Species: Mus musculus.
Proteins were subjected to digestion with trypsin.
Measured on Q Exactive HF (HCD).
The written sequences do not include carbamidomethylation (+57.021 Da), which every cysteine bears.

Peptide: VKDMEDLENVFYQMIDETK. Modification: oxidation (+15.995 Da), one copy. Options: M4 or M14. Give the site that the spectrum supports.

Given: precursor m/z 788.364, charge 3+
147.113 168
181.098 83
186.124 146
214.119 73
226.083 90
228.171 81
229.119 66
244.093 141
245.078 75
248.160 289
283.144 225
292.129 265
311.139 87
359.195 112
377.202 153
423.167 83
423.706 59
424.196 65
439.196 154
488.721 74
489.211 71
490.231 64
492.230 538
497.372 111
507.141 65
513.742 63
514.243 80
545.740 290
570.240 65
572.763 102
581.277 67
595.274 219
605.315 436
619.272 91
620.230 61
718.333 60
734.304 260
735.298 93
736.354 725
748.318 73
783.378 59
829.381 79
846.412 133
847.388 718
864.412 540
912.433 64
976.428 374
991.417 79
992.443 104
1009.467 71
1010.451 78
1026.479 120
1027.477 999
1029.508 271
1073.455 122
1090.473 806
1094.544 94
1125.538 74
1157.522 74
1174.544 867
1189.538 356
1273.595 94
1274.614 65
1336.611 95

y8 at 1027.477, b9 at 1090.473 and y9 at 1174.544 will fit M4 but will not fit M14. The site is M4, that is, VKDM[Oxidation]EDLENVFYQMIDETK.

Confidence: 0.99
Assignments: 147.113 is y1, 186.124 is internal NV-CO, 214.119 is internal NV, 226.083 is internal EN-H2O, 228.171 is b2, 229.119 is internal DL, 244.093 is internal EN, 245.078 is internal ED, 248.160 is y2, 283.144 is internal FY-CO, 292.129 is internal YQ, 311.139 is internal FY, 359.195 is y3-H2O, 377.202 is y3, 423.167 is internal YQM, 423.706 is y7-H2O^2, 424.196 is b7^2, 439.196 is internal FYQ, 488.721 is b8^2, 490.231 is b4, 492.230 is y4, 507.141 is internal DM[Oxidation]ED, 514.243 is y8^2, 545.740 is b9^2, 570.240 is internal FYQM, 595.274 is b10^2, 605.315 is y5, 619.272 is b5, 734.304 is b6, 736.354 is y6, 829.381 is b7-H2O, 846.412 is y7-H2O, 847.388 is b7, 864.412 is y7, 912.433 is b8-CH4SO, 976.428 is b8, 1009.467 is y8-H2O, 1010.451 is y8-NH3, 1026.479 is b9-CH4SO, 1027.477 is y8, 1073.455 is b9-NH3, 1090.473 is b9, 1125.538 is b10-CH4SO, 1157.522 is y9-NH3, 1174.544 is y9, 1189.538 is b10, 1336.611 is b11